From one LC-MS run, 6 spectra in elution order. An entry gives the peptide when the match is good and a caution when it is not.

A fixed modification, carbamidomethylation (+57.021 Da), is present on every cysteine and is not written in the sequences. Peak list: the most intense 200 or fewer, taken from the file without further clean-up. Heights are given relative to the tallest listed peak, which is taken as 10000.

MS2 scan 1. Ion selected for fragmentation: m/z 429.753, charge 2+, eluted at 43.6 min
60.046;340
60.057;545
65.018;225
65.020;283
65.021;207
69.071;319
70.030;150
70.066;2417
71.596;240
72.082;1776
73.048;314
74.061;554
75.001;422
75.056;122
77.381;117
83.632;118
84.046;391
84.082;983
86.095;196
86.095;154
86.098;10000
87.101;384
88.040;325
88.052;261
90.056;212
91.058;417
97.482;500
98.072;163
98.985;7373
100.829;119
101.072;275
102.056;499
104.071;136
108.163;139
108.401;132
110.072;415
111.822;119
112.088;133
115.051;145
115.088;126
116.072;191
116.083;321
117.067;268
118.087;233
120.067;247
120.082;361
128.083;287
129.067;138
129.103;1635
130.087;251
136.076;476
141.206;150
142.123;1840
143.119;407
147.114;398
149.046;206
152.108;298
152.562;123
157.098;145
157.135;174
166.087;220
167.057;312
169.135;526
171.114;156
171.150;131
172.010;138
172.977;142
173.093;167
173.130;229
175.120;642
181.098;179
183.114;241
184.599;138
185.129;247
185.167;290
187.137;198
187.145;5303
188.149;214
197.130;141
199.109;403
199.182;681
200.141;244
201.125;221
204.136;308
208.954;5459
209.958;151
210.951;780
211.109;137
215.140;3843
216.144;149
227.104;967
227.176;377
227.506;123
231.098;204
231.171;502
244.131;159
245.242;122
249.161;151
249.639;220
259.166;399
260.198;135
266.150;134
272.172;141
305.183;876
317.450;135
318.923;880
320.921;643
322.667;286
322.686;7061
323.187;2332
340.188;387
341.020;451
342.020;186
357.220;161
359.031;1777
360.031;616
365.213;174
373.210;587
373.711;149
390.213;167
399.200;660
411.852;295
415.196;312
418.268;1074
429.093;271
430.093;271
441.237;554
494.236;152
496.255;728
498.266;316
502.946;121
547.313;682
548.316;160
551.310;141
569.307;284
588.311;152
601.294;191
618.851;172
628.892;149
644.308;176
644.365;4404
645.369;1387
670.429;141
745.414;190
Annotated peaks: 70.066: imm(P); 74.061: imm(T); 84.046: imm(E-H2O); 84.082: imm(K-NH3); 86.095: imm(L/I); 102.056: imm(E); 129.103: y1-H2O; 130.087: y1-NH3; 147.114: y1; 187.145: a2; 188.149: a2 isotope; 197.130: b2-H2O; 201.125: y4-NH3++; 204.136: y2; 215.140: b2; 216.144: b2 isotope; 305.183: y3; 322.686: y6++; 323.187: y6++ isotope; 340.188: int(PEI); 373.210: y7++; 373.711: y7++ isotope; 418.268: y4; 441.237: b4; 547.313: y5; 548.316: y5 isotope; 644.365: y6; 645.369: y6 isotope; 745.414: y7
Putative IDs:
1. ITPEITGK - firm, 99%
Chemical formula: C38H67N9O13
Share of listed intensity explained: 39%
Peptide ends: one end was not made by the enzyme
Order taken from the database: none

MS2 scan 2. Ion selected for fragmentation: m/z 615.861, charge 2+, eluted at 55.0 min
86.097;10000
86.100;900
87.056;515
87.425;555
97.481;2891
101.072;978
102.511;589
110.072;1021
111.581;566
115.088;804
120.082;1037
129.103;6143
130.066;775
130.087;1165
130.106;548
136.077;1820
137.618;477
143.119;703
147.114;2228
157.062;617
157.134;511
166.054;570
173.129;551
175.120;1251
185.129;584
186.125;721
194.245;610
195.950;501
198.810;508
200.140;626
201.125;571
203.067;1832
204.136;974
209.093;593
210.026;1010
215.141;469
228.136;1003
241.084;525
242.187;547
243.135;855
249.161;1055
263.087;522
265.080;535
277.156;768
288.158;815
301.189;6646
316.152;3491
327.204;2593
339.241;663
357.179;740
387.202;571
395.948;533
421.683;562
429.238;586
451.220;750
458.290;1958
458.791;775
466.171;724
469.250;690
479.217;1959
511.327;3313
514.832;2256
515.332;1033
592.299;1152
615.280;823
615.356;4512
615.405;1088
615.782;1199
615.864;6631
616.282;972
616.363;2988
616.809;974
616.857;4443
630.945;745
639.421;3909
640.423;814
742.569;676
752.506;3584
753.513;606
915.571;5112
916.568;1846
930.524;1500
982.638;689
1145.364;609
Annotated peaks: 86.097: imm(L/I); 129.103: y1-H2O; 130.087: y1-NH3; 130.106: y1-H2O isotope; 136.077: imm(Y); 147.114: y1; 186.125: y2-H2O; 203.067: b2; 204.136: y2; 242.187: int(LK); 249.161: int(IY-CO); 277.156: int(IY); 288.158: a3; 301.189: y3; 316.152: b3; 339.241: int(LKP); 451.220: a4; 458.290: y8++; 458.791: y8++ isotope; 479.217: b4; 511.327: y5; 514.832: y9++; 515.332: y9++ isotope; 592.299: b5; 615.864: prec++; 616.363: prec++ isotope; 639.421: y6; 640.423: y6 isotope; 752.506: y7; 753.513: y7 isotope; 915.571: y8; 916.568: y8 isotope
Putative IDs:
1. SDIYLKPLPGK - firm, 99%
Chemical formula: C58H95N13O16
Share of listed intensity explained: 61%
Peptide ends: one end was not made by the enzyme
Order taken from the database: S1-D2, P7-L8

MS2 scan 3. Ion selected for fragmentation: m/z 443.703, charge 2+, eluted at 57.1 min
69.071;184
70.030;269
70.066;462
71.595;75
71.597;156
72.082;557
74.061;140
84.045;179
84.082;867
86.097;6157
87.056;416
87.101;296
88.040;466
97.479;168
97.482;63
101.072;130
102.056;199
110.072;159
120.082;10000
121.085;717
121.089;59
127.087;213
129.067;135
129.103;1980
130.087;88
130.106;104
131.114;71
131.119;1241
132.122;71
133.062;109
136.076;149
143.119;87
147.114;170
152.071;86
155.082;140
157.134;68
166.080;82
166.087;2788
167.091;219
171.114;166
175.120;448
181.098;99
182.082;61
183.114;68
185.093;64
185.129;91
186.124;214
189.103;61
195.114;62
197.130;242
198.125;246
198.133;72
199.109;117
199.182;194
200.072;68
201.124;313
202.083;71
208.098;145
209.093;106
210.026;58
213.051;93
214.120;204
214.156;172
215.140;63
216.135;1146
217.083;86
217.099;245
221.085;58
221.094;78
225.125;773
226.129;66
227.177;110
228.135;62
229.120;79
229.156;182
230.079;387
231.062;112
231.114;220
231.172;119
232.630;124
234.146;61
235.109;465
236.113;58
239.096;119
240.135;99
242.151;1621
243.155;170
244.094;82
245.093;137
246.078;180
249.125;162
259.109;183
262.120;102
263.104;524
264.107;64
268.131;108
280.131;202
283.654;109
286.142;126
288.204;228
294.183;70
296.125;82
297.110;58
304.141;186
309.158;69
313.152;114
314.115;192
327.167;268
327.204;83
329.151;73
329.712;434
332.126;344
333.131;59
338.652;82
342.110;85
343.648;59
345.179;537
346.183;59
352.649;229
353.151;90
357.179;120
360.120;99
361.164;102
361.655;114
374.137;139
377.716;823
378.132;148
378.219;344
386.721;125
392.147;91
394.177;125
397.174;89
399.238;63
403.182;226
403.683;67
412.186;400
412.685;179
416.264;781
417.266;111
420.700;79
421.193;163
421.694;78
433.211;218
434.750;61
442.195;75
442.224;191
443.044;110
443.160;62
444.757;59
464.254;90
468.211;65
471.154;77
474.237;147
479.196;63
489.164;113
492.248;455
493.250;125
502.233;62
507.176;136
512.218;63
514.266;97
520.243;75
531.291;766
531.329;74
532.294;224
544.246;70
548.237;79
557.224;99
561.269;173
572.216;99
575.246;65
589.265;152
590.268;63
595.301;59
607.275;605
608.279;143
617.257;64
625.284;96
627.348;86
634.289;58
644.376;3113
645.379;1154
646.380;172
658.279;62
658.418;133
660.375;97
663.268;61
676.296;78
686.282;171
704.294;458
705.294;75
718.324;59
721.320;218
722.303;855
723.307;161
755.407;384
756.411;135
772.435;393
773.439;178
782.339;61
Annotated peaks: 86.097: imm(L/I); 87.056: imm(N); 87.101: imm(L/I) isotope; 88.040: imm(D); 120.082: imm(F); 121.085: imm(F) isotope; 136.076: imm(Y); 143.119: a2; 166.087: y1; 167.091: y1 isotope; 171.114: b2; 244.094: int(GDA); 262.120: y2-H2O; 263.104: y2-NH3; 264.107: y2-NH3 isotope; 268.131: b3-H2O; 280.131: y2; 286.142: b3; 357.179: b4; 512.218: y4-H2O; 589.265: b6-H2O; 590.268: b6-H2O isotope; 607.275: b6; 608.279: b6 isotope; 704.294: b7-NH3; 705.294: b7-NH3 isotope; 721.320: b7
Putative IDs:
1. LGDASYNF - tentative, 45%

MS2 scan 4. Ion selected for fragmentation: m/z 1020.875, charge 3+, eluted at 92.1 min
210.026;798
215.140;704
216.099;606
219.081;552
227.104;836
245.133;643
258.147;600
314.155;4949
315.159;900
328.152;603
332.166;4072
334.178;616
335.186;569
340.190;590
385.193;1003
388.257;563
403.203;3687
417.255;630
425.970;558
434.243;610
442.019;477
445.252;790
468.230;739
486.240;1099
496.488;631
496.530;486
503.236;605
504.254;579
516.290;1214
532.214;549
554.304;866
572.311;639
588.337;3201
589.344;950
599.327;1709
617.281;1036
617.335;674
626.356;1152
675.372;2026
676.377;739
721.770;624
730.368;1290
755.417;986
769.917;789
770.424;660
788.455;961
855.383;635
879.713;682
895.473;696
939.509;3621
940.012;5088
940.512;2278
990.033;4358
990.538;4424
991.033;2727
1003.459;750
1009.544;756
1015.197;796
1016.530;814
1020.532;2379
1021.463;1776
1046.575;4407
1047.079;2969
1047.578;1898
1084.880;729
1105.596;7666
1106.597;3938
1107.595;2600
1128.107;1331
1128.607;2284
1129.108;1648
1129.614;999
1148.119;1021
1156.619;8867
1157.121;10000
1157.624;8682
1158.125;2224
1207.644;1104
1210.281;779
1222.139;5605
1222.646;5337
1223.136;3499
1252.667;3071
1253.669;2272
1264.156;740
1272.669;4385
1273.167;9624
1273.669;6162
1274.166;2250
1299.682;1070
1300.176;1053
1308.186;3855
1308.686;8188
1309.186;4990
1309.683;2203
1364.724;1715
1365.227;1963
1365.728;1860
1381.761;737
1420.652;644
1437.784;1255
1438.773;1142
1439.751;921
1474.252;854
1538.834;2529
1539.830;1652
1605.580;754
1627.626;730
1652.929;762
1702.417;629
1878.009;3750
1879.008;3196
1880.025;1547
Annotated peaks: 215.140: int(IT); 216.099: int(SAG); 219.081: int(SM); 227.104: int(PE); 245.133: int(ML); 314.155: b3-H2O; 315.159: b3-H2O isotope; 328.152: int(TPE); 332.166: b3; 334.178: int(GYI); 340.190: int(PEI); 388.257: y4; 403.203: int(SMLA); 417.255: a4; 434.243: int(TGKF); 445.252: b4; 516.290: b5; 588.337: y6; 589.344: a6; 599.327: b6-H2O; 617.335: b6; 626.356: int(PEITGK); 675.372: y7; 676.377: y7 isotope; 730.368: b7-H2O; 769.917: y15++; 770.424: y15++ isotope; 788.455: y8; 895.473: b17-H2O++; 939.509: y18++; 940.012: y18++ isotope; 940.512: y18++ 2nd isotope; 990.033: y19++; 990.538: y19++ isotope; 991.033: y19++ 2nd isotope; 1020.532: prec+++; 1046.575: y20++; 1047.079: y20++ isotope; 1047.578: y20++ 2nd isotope; 1105.596: y11; 1106.597: y11 isotope; 1107.595: y11 2nd isotope; 1128.107: y21++; 1128.607: y21++ isotope; 1129.108: y21++ 2nd isotope; 1129.614: y21++ 3rd isotope; 1156.619: y22++; 1157.121: y22++ isotope; 1157.624: y22++ 2nd isotope; 1158.125: y22++ 3rd isotope; 1222.139: y23++; 1222.646: y23++ isotope; 1252.667: y12; 1253.669: y12 isotope; 1264.156: y24-NH3++; 1272.669: y24++; 1273.167: y24++ isotope; 1273.669: y24++ 2nd isotope; 1274.166: y24++ 3rd isotope; 1308.186: y25++; 1308.686: y25++ isotope; 1309.186: y25++ 2nd isotope; 1309.683: y25++ 3rd isotope; 1364.724: y26++; 1365.227: y26++ isotope; 1365.728: y26++ 2nd isotope; 1437.784: y14; 1538.834: y15; 1539.830: y15 isotope; 1878.009: y18; 1879.008: y18 isotope; 1880.025: y18 2nd isotope
Putative IDs:
1. ISMLATMGYITPEITGKFPGYLSP(ox)SAGLK selected as M+1 - good, 95%
Chemical formula: C140H223N31O41S2
Share of listed intensity explained: 85%
Order taken from the database: I1-M3, P12-I14, G16-K17, P19-Y21, P24-S25, A26-K29

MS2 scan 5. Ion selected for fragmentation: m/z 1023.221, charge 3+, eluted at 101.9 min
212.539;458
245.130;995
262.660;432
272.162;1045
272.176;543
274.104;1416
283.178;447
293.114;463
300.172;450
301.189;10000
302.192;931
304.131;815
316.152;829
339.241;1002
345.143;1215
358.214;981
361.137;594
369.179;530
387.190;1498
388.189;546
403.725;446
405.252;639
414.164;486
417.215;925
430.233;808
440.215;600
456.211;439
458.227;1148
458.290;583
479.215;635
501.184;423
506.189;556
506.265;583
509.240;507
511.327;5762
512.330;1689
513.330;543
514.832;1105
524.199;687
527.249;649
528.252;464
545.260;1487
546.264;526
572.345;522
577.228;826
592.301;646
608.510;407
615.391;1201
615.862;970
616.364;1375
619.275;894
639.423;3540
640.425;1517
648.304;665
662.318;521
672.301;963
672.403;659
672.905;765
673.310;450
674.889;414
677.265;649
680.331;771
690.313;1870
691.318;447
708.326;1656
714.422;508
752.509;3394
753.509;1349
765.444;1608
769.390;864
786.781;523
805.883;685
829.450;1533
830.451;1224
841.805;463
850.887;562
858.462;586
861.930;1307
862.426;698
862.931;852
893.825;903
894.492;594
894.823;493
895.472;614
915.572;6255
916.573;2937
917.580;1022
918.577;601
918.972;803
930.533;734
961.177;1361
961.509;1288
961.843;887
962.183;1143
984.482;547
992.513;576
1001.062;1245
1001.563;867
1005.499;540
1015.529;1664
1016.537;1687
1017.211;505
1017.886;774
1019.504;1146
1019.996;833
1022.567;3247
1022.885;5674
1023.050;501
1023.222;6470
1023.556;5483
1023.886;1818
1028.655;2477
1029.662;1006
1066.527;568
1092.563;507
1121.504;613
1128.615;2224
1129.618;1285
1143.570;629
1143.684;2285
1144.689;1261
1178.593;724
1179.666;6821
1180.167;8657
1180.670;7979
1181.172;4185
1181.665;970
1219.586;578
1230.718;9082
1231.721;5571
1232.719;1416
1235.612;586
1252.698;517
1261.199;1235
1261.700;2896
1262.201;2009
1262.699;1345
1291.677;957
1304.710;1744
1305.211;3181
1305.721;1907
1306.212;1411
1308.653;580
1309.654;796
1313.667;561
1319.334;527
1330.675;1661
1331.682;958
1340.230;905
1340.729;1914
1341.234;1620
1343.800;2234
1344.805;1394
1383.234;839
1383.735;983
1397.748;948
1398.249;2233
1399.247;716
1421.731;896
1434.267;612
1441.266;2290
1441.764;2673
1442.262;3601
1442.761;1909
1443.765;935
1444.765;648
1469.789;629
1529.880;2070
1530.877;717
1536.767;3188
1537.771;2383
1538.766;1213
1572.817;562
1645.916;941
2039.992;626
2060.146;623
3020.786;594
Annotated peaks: 245.130: int(PF); 272.162: b3; 272.176: int(WL-CO); 274.104: int(SDA); 283.178: y3-H2O; 300.172: int(WL); 301.189: y3; 302.192: y3 isotope; 316.152: int(LSD); 339.241: int(LKP); 358.214: int(PFI); 361.137: int(SDAS); 369.179: b4-H2O; 387.190: b4; 388.189: b4 isotope; 405.252: int(YLK); 430.233: a5; 440.215: b5-H2O; 458.227: b5; 458.290: y8++; 479.215: int(SDIY); 511.327: y5; 512.330: y5 isotope; 513.330: y5 2nd isotope; 514.832: y9++; 527.249: b6-H2O; 528.252: b6-H2O isotope; 545.260: b6; 546.264: b6 isotope; 572.345: y10++; 615.862: y11++; 616.364: y11++ isotope; 639.423: y6; 640.425: y6 isotope; 672.403: y12++; 672.905: y12++ isotope; 680.331: a7; 690.313: b7-H2O; 691.318: b7-H2O isotope; 708.326: b7; 714.422: int(PFIKDI); 752.509: y7; 753.509: y7 isotope; 765.444: y13++; 861.930: b15++; 862.426: b15++ isotope; 862.931: b15++ 2nd isotope; 915.572: y8; 916.573: y8 isotope; 917.580: y8 2nd isotope; 918.577: y8 3rd isotope; 961.177: y25+++; 961.509: y25+++ isotope; 961.843: y25+++ 2nd isotope; 962.183: y25+++ 3rd isotope; 1001.062: y17++; 1001.563: y17++ isotope; 1019.504: b18++; 1028.655: y9; 1029.662: y9 isotope; 1143.684: y10; 1144.689: y10 isotope; 1179.666: y20++; 1180.167: y20++ isotope; 1180.670: y20++ 2nd isotope; 1181.172: y20++ 3rd isotope; 1230.718: y11; 1231.721: y11 isotope; 1232.719: y11 2nd isotope; 1261.199: y21++; 1261.700: y21++ isotope; 1262.201: y21++ 2nd isotope; 1262.699: y21++ 3rd isotope; 1304.710: y22++; 1305.211: y22++ isotope; 1305.721: y22++ 2nd isotope; 1306.212: y22++ 3rd isotope; 1308.653: b12; 1309.654: b12 isotope; 1340.230: y23++; 1340.729: y23++ isotope; 1341.234: y23++ 2nd isotope; 1343.800: y12; 1344.805: y12 isotope; 1383.234: b24++; 1383.735: b24++ isotope; 1397.748: y24++; 1398.249: y24++ isotope; 1421.731: b13; 1441.266: y25++; 1441.764: y25++ isotope; 1442.262: y25++ 2nd isotope; 1442.761: y25++ 3rd isotope; 1529.880: y13; 1530.877: y13 isotope; 1536.767: b14; 1537.771: b14 isotope; 1538.766: b14 2nd isotope
Putative IDs:
1. ALSDASYPFIKDIDWLSDIYLKPLPGK selected as M+2 - firm, 99%
Chemical formula: C146H221N31O41
Share of listed intensity explained: 70%
Order taken from the database: A1-L2, P8-I10, K11-D12, P23-L24, P25-K27

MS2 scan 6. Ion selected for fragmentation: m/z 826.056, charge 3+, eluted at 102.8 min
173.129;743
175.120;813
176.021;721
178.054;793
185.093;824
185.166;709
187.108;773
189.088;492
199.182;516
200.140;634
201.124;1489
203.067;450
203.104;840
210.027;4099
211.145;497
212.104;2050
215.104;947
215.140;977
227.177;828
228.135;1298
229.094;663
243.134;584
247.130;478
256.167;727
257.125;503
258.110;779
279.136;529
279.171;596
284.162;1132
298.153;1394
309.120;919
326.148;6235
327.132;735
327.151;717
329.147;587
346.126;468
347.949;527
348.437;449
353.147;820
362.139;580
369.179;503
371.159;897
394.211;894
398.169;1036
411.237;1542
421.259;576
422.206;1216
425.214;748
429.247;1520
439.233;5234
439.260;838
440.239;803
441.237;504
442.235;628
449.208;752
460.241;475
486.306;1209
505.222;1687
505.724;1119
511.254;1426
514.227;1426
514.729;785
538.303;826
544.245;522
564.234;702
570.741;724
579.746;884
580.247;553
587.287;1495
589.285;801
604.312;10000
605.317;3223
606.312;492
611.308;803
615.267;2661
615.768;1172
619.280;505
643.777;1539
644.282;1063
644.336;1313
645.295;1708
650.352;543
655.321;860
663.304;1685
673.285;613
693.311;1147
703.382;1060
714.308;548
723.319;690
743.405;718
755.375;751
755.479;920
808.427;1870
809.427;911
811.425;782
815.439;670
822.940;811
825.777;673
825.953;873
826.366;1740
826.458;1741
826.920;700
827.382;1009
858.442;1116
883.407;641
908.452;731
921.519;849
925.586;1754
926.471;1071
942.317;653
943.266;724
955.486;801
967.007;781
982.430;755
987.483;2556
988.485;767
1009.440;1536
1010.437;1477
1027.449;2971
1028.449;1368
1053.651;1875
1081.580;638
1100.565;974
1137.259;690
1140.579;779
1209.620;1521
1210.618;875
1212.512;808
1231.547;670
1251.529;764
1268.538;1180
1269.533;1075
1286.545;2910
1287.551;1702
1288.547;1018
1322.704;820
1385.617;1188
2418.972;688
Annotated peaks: 185.093: b2-H2O; 203.104: b2; 228.135: int(AGV); 256.167: int(GVV); 279.171: y2; 284.162: b3-H2O; 326.148: int(PNN); 327.151: int(PNN) isotope; 362.139: int(VM(ox)D); 425.214: int(VPNN); 439.233: int(PNNL); 440.239: int(PNNL) isotope; 449.208: b4; 564.234: b5; 587.287: y5-NH3; 604.312: y5; 605.317: y5 isotope; 645.295: b6-H2O; 663.304: b6; 703.382: y6; 1009.440: b9-H2O; 1010.437: b9-H2O isotope; 1027.449: b9; 1028.449: b9 isotope; 1268.538: b12-H2O; 1269.533: b12-H2O isotope; 1286.545: b12; 1287.551: b12 isotope; 1288.547: b12 2nd isotope; 1385.617: b13
Putative IDs:
1. TTVM(ox)DVYNSMAGVVDSSVPNNLF - good, 90%
Chemical formula: C106H166N26O38S2
Share of listed intensity explained: 36%
Peptide ends: one end was not made by the enzyme
Order taken from the database: V3-M4, Y7-S9, M10-G12, V14-S17, P19-N21, L22-F23

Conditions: The proteins underwent trypsin digestion. For these measurements the instrument was Q Exactive and fragmentation was done by HCD.